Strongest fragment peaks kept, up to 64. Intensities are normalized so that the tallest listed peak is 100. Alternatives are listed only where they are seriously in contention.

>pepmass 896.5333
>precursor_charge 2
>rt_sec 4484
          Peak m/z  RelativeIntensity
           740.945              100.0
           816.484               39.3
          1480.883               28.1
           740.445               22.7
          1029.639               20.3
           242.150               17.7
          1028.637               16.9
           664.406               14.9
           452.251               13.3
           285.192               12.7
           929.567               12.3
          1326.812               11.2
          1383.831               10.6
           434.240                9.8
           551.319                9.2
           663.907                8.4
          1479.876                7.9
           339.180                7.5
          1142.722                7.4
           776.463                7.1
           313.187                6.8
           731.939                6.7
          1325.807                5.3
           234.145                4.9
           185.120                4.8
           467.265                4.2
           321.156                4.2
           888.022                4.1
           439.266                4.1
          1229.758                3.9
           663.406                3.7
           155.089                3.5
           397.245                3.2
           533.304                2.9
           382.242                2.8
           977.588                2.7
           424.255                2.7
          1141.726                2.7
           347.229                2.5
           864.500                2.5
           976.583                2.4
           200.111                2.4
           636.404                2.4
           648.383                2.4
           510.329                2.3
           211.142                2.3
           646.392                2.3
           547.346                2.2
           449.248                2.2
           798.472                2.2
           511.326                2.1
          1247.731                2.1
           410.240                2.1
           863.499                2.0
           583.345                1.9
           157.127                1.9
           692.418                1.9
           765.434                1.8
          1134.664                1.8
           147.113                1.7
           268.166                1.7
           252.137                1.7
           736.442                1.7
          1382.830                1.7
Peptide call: LAGAPGPSIVIPATSLLSK
Match probability: 99%
Modified residues: none; Chemical formula: C82H142N20O24; Calculated monoisotopic mass: 1791.0506 Da; Intensity explained: 47%; Bonds covered: 12 of 18; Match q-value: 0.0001; Precursor neutral mass: 1791.052 Da
Annotated peaks: {"147.113": "y(1)", "234.145": "y(2)", "242.150": "b(3)", "285.192": "a(4)", "313.187": "b(4)", "347.229": "y(3)", "397.245": "int. PSIV", "410.240": "b(5)", "439.266": "a(6)", "449.248": "b(6)-H2O", "452.251": "int. PGPSI", "467.265": "b(6)", "510.329": "int. PSIVI", "547.346": "y(5)", "551.319": "int. PGPSIV", "583.345": "int. PATSLL", "663.406": "y(13)^2", "740.445": "y(15)^2", "798.472": "y(8)-H2O", "816.484": "y(8)", "863.499": "b(10)", "888.022": "precursor-NH3^2", "929.567": "y(9)", "976.583": "b(11)", "977.588": "b(11) iso1", "1028.637": "y(10)", "1029.639": "y(10) iso1", "1141.726": "y(11)", "1325.807": "y(13)", "1382.830": "y(14)", "1479.876": "y(15)"}

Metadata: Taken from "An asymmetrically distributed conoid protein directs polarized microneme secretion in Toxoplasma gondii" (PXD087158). Organism of origin: Toxoplasma gondii ME49. Sample details: extract: streptavidin enrichment of biotinylated proteins, in-gel tryptic digest. The proteins had been digested by trypsin.